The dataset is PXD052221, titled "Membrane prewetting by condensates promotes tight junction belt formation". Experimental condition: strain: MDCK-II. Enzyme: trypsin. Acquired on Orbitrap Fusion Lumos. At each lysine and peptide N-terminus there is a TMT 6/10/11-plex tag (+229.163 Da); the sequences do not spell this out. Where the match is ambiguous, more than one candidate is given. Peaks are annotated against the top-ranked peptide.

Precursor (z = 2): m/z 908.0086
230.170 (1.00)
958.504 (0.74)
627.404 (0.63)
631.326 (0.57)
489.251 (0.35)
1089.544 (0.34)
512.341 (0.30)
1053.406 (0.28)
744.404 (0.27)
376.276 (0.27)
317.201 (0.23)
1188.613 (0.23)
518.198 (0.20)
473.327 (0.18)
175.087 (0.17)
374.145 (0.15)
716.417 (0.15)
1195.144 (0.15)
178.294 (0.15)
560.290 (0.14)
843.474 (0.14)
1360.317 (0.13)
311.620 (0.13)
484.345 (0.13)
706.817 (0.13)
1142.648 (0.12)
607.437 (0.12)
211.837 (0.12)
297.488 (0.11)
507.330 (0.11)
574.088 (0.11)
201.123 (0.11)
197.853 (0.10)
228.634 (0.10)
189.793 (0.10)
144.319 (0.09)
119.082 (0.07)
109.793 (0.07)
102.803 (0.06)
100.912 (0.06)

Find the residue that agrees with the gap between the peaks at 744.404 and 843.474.
The residue mass of valine (V) is 99.068, which matches the gap of 99.070.

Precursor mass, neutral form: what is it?
1814.003 Da; that is (m/z − 1.00728) times 2.

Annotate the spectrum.
y2 at 473.327 | y4 at 627.404 | b1 at 317.201 | b3 at 489.251 | b4 at 560.290 | b5 at 631.326 | b6 at 744.404 | b7 at 843.474 | b8 at 958.504 | b9 at 1089.544 | b10 at 1188.613 | y3-H2O at 512.341 | a6 at 716.417 | intact tag at 230.170

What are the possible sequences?
SGDAAIVDMVPGKP
Conf.: 99%
Alternatives: none in contention

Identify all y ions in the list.
y2 and y4.

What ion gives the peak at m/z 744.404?
The peak at m/z 744.404 comes from b6, that is, the first 6 residues (SGDAAI), charge 1+.

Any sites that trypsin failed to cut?
Zero.

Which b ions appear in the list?
b1, b3, b4, b5, b6, b7, b8, b9 and b10.